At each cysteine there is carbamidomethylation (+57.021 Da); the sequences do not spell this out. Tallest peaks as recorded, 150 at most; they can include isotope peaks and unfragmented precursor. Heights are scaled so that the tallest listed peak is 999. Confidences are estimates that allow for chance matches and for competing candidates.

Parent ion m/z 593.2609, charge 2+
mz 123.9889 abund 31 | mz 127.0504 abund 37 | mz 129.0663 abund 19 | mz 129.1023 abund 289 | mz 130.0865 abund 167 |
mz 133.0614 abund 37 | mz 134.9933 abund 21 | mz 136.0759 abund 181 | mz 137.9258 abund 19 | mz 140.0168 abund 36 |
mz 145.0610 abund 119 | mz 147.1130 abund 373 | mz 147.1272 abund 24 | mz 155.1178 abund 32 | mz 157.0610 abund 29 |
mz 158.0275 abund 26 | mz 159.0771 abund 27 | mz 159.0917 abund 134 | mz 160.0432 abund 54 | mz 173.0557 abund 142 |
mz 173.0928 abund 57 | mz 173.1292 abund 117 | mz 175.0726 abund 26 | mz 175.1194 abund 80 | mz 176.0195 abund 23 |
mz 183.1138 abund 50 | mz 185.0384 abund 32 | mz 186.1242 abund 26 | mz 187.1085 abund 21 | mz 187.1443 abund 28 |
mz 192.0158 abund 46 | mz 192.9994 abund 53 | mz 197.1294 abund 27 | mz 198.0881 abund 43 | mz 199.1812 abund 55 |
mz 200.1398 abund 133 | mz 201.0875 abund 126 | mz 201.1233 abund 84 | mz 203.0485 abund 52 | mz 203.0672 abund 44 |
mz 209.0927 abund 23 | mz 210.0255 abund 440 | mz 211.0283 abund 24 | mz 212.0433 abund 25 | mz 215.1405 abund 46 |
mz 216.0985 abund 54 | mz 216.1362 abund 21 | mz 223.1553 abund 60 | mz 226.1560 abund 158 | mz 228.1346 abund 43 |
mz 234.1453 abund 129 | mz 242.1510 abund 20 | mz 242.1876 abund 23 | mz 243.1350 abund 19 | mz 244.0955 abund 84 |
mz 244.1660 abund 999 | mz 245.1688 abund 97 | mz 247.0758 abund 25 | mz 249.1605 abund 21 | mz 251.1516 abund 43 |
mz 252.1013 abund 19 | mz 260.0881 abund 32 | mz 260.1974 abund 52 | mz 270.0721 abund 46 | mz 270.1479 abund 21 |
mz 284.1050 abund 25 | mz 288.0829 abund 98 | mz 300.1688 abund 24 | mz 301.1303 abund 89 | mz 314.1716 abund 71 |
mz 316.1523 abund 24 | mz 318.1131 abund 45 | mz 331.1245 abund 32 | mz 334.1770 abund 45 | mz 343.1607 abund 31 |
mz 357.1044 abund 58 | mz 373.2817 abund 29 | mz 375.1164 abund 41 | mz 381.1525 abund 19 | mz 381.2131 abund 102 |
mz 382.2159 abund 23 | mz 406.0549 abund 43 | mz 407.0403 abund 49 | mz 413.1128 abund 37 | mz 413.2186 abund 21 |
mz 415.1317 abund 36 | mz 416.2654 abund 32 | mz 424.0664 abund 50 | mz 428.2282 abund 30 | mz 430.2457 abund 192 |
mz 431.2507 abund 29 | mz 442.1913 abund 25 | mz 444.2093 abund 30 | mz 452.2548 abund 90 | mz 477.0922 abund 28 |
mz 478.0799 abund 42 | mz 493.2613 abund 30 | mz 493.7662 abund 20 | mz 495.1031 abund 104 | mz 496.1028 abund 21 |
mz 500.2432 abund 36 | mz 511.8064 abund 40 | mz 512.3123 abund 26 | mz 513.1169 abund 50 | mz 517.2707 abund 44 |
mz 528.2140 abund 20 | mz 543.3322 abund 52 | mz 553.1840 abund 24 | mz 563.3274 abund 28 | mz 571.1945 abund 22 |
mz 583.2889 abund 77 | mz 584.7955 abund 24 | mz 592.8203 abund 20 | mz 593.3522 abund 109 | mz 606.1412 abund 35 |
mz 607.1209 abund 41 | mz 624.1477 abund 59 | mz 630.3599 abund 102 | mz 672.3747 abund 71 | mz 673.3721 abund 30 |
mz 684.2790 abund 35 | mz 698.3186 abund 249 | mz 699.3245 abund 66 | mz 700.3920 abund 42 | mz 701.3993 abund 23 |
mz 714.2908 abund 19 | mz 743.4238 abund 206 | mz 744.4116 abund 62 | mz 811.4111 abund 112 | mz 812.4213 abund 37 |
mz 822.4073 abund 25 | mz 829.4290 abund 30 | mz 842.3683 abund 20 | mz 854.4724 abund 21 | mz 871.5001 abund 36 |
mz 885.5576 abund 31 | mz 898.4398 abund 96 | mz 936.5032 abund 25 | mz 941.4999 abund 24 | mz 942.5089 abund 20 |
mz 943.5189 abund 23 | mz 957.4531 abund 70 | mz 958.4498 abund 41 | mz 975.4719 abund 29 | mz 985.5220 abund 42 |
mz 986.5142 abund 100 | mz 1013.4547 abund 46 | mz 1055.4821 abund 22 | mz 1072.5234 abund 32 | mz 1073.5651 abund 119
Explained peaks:
y1	147.1130
y1-18	129.1023
y6	698.3186
y1-17	130.0865
b2	173.0557
y2	234.1453
a2	145.0610
y7	811.4111
y3	381.2131
b3	288.0829
y8	898.4398
y4	452.2548
y5	583.2889
y6 iso1	699.3245
b4-18	357.1044
y9	1013.4547
b3-18	270.0721
internal-DMA	318.1131
b4	375.1164
y7 iso1	812.4213
a3	260.0881
y3 iso1	382.2159
y2-18	216.1362
Proposed peptide: DGDSIDMAFSK [99%]
Error: +4.5 ppm; Explained intensity: 25%; Bond coverage: 9 of 10; Residues whose order the peaks leave open: D1-G2
Probably co-isolated: ISDQILNVER [z=2] - y1 175.1194, b2 201.1233, b3 316.1523, b4 444.2093, y4 517.2707, y5 630.3599, y7 871.5001, y9 1073.5651

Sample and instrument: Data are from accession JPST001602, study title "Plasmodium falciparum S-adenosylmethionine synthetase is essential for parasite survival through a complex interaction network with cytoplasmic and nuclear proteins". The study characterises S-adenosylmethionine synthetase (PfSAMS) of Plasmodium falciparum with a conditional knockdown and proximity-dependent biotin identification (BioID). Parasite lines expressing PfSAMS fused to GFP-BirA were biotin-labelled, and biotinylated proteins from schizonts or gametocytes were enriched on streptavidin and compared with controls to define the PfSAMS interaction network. Sample conditions: organism: Plasmodium falciparum; strain: NF54; extract: streptavidin pull-down of biotinylated proteins; method: nanoLC-MS/MS Orbitrap Exploris 480 DDA positive mode. Cleaved with trypsin. Note that fragmentation was by HCD.